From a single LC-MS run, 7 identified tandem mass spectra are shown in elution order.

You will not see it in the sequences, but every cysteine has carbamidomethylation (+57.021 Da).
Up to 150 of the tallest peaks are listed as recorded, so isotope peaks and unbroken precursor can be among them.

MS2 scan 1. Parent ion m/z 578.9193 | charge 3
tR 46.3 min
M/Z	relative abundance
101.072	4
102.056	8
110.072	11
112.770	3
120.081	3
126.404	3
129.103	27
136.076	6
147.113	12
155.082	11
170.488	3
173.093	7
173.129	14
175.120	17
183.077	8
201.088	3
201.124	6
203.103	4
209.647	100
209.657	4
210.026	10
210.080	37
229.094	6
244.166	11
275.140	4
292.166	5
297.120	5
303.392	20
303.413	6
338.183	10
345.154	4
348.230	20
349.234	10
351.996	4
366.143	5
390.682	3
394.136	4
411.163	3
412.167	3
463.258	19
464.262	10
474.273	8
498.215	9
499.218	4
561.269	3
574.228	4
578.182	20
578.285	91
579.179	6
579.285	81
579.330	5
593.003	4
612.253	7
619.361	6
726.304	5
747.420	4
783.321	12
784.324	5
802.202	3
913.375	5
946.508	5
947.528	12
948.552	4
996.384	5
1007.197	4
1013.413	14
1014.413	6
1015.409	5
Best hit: EANNYKTEGNNCYR at M+2
Conf.: 0.99
Cleavages seen: 8 of 13
From protein: RE66761p (Tom70, Q8MT29)
Fragment annotation: 102.06: a1, 136.08: imm(Y), 173.09: a2, 175.12: y1, 183.08: b2-H2O, 201.09: b2, 297.12: b3-H2O, 338.18: y2, 411.16: b4-H2O, 498.22: y3, 499.22: y3 isotope, 574.23: b5-H2O, 612.25: y4, 726.30: y5, 783.32: y6, 784.32: y6 isotope, 996.38: y8-NH3, 1013.41: y8, 1014.41: y8 isotope, 1015.41: y8 2nd isotope

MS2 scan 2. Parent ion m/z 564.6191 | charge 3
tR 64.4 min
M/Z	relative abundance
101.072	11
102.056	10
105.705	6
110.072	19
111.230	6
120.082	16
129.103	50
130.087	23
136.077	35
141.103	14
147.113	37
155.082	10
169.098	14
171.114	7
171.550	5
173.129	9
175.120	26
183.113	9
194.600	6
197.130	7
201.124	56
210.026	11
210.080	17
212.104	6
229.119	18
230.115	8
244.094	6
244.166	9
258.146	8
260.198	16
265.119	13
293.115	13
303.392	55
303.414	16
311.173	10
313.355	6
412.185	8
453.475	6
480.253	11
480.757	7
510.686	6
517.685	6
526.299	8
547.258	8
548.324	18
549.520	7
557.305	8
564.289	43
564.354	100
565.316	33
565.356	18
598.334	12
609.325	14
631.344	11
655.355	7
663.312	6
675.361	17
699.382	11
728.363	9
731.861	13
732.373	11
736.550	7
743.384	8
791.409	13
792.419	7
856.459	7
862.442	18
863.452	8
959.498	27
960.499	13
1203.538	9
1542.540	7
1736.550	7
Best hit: VEYENSLKSDHELK at M+1
Conf.: 0.90
Cleavages seen: 6 of 13
From protein: Large ribosomal subunit protein mL46 (mRpL46, Q9W086)
Fragment annotation: 102.06: imm(E), 110.07: imm(H), 129.10: y1-H2O, 130.09: y1-NH3, 136.08: imm(Y), 147.11: y1, 201.12: a2, 229.12: b2, 260.20: y2, 526.30: y4, 728.36: y6, 731.86: y12 2+, 856.46: y7

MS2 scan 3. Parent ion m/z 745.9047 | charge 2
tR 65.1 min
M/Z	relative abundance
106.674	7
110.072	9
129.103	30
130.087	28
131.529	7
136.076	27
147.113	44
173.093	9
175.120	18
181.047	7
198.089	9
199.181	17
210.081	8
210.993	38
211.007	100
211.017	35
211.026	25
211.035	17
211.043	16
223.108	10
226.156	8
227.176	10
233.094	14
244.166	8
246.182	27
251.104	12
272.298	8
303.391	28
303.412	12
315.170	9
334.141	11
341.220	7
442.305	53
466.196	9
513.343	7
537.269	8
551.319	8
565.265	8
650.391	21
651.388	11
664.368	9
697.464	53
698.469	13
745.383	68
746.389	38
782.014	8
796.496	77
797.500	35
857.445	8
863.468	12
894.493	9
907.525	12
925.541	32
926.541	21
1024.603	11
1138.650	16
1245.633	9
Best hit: YSTNVEPKEPVVK at M+1
Conf.: 0.99
Cleavages seen: 8 of 12
Fragment annotation: 129.10: y1-H2O, 130.09: y1-NH3, 136.08: imm(Y), 147.11: y1, 223.11: a2, 226.16: PK internal, 233.09: b2-H2O, 246.18: y2, 251.10: b2, 315.17: TNV internal, 334.14: b3-H2O, 341.22: y6-H2O 2+, 442.31: y4, 466.20: b4, 537.27: a5, 551.32: PKEPV internal, 565.27: b5, 650.39: PKEPVV internal, 651.39: PKEPVV internal isotope, 796.50: y7, 797.50: y7 isotope, 907.53: y8-H2O, 925.54: y8, 926.54: y8 isotope, 1024.60: y9, 1138.65: y10

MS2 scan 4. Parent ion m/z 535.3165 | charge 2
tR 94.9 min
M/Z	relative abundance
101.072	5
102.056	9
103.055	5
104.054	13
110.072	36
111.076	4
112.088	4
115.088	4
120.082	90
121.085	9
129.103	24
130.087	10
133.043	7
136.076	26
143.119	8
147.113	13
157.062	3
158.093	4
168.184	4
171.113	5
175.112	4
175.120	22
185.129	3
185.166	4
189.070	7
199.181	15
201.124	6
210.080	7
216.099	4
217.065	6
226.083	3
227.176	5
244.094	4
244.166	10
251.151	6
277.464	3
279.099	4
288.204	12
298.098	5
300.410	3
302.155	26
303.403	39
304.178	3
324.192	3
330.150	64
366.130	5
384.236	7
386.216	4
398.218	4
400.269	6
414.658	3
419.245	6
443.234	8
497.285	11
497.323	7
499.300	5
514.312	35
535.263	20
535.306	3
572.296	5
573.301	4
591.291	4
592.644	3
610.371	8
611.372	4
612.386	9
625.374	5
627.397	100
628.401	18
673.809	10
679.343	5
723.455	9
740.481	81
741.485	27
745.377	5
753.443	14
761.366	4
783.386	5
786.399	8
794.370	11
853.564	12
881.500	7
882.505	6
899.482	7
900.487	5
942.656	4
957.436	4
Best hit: (fo)-GMIILNRPK
Conf.: 0.90
Cleavages seen: 7 of 8
From protein: 3-hydroxyisobutyryl-CoA hydrolase, mitochondrial (Hibch, Q86BP1)
Fragment annotation: 104.05: imm(M), 112.09: imm(R-NH3), 129.10: y1-H2O, 130.09: y1-NH3, 147.11: y1, 189.07: a2, 199.18: II-CO internal, 217.07: b2, 227.18: II internal, 244.17: y2, 302.16: a3, 330.15: b3, 384.24: LNR internal, 400.27: y3, 443.23: b4, 497.29: y4-NH3, 497.32: ILNR internal, 514.31: y4, 610.37: y5-NH3, 611.37: y5-NH3 isotope, 627.40: y5, 628.40: y5 isotope, 723.46: y6-NH3, 740.48: y6, 741.49: y6 isotope, 853.56: y7

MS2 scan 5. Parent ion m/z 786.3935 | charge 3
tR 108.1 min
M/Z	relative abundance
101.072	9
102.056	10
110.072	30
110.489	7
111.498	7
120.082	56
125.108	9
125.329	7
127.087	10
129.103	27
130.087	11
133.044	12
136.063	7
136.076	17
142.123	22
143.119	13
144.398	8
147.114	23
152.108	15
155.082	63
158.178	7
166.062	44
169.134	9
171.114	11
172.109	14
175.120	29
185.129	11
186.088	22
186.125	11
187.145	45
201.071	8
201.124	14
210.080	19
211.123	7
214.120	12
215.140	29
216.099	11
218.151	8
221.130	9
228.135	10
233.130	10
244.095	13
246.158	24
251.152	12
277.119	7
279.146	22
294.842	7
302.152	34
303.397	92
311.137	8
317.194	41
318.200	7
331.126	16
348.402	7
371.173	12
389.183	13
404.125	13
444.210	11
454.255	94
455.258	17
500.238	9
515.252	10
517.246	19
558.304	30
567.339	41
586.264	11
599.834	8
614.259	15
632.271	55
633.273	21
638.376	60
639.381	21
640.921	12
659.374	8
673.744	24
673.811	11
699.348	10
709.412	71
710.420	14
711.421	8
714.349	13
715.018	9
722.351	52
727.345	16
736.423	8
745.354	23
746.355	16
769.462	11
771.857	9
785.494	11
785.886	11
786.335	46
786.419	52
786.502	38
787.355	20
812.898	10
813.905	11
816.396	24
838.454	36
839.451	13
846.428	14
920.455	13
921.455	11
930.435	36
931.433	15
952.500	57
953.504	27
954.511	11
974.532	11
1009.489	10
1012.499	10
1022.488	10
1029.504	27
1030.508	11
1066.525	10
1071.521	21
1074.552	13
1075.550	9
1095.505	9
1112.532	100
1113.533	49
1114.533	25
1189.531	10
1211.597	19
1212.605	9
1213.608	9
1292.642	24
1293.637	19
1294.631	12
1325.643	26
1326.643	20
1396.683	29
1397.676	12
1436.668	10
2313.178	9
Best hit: LTPGFSGADIANVCNEAALHAAR at M+2
Conf.: 0.99
Cleavages seen: 17 of 22
From protein: EG:100G10.7 protein (Spg7, O76867)
Fragment annotation: 102.06: imm(E), 110.07: imm(H), 120.08: imm(F), 133.04: imm(C(cam)), 175.12: y1, 187.15: a2, 215.14: b2, 216.10: SGA internal, 244.10: GAD internal, 246.16: y2, 302.15: PGF internal, 317.19: y3, 318.20: y3 isotope, 331.13: SGAD internal, 389.18: PGFS internal, 404.13: CNE internal, 454.26: y4, 455.26: y4 isotope, 517.25: PGFSGA internal, 567.34: y5, 638.38: y6, 639.38: y6 isotope, 709.41: y7, 710.42: y7 isotope, 711.42: y7 2nd isotope, 714.35: y21 3+, 812.90: y15 2+, 838.45: y8, 839.45: y8 isotope, 920.46: y18 2+, 952.50: y9, 953.50: y9 isotope, 954.51: y9 2nd isotope, 1022.49: y20 2+, 1095.51: y10-NH3, 1112.53: y10, 1113.53: y10 isotope, 1114.53: y10 2nd isotope, 1211.60: y11, 1212.61: y11 isotope, 1213.61: y11 2nd isotope, 1325.64: y12, 1326.64: y12 isotope, 1396.68: y13, 1397.68: y13 isotope

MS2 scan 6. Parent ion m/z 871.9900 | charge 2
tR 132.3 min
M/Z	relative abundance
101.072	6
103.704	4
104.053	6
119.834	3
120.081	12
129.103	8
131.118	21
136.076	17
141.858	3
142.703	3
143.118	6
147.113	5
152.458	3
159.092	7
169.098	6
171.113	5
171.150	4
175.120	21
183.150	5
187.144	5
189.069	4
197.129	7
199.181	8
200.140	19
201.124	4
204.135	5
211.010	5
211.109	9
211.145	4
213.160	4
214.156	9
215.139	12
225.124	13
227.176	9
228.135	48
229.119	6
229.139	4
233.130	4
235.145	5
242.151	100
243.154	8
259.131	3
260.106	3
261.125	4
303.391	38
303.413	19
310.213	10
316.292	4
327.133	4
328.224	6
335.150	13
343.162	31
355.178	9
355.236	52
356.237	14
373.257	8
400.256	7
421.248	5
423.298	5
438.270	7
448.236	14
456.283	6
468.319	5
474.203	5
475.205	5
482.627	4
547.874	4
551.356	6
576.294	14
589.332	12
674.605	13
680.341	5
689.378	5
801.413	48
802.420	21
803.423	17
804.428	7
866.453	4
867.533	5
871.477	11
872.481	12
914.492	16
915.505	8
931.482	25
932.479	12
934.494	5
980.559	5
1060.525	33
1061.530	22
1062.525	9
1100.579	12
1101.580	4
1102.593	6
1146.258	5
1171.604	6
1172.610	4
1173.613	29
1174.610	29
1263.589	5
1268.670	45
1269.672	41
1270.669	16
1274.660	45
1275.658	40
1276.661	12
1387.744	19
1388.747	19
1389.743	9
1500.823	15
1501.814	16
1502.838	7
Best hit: LQLLTLEQNLQLCR at M+1
Conf.: 0.99
Cleavages seen: 11 of 13
Fragment annotation: 101.07: imm(Q), 175.12: y1, 214.16: a2, 225.12: b2-NH3, 242.15: b2, 243.15: b2 isotope, 310.21: LLT-H2O internal, 328.22: LLT internal, 335.15: y2, 355.24: b3, 356.24: b3 isotope, 448.24: y3, 456.28: QLLT internal, 468.32: b4, 551.36: b5-H2O, 576.29: y4, 689.38: y5, 931.48: y7, 932.48: y7 isotope, 1060.53: y8, 1061.53: y8 isotope, 1062.53: y8 2nd isotope, 1173.61: y9, 1174.61: y9 isotope, 1274.66: y10, 1275.66: y10 isotope, 1276.66: y10 2nd isotope, 1387.74: y11, 1388.75: y11 isotope, 1389.74: y11 2nd isotope, 1500.82: y12, 1501.81: y12 isotope

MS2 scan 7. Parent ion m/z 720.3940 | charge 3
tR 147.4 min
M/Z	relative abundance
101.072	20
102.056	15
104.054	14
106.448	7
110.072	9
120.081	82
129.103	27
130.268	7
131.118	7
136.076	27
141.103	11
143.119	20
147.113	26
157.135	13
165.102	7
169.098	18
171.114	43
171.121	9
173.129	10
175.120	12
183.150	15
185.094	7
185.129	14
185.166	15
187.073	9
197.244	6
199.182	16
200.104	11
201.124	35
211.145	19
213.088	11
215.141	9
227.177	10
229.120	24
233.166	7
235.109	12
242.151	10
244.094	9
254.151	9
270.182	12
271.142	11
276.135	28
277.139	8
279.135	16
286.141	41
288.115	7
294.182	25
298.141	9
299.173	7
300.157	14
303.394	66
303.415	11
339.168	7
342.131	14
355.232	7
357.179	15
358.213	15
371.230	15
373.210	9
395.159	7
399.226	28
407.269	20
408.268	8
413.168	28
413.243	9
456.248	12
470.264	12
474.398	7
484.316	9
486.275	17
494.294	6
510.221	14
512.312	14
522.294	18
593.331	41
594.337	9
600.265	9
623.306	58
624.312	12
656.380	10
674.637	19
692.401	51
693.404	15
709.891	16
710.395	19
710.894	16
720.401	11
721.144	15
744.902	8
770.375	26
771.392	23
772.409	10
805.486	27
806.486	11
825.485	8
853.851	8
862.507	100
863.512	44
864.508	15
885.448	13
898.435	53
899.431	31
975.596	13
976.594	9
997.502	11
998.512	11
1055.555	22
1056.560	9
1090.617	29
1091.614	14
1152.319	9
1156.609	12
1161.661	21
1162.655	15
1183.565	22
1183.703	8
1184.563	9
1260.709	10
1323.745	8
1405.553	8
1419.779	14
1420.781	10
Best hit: DPEAPIFQVADIGIVADLFK at M+1
Conf.: 0.99
Cleavages seen: 18 of 19
From protein: LD07532p (wal, Q7KLW5)
Fragment annotation: 101.07: imm(Q), 102.06: imm(E), 120.08: imm(F), 129.10: y1-H2O, 147.11: y1, 185.09: a2, 213.09: b2, 270.18: GIV internal, 286.14: VAD internal, 294.18: y2, 298.14: PEA internal, 299.17: QVA internal, 300.16: ADI internal, 342.13: b3, 357.18: ADIG internal, 358.21: PIF internal, 395.16: b4-H2O, 399.23: VADI internal, 407.27: y3, 413.17: b4, 486.28: PIFQ internal, 510.22: b5, 522.29: y4, 593.33: y5, 594.34: y5 isotope, 623.31: b6, 624.31: b6 isotope, 656.38: PIFQVA internal, 692.40: y6, 693.40: y6 isotope, 770.38: b7, 805.49: y7, 806.49: y7 isotope, 862.51: y8, 863.51: y8 isotope, 864.51: y8 2nd isotope, 898.44: b8, 899.43: b8 isotope, 975.60: y9, 976.59: y9 isotope, 997.50: b9, 998.51: b9 isotope, 1090.62: y10, 1091.61: y10 isotope, 1161.66: y11, 1162.66: y11 isotope, 1183.57: b11, 1184.56: b11 isotope

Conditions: The sample was sourced from Drosophila melanogaster. The sample was digested using trypsin. Acquired with HCD fragmentation.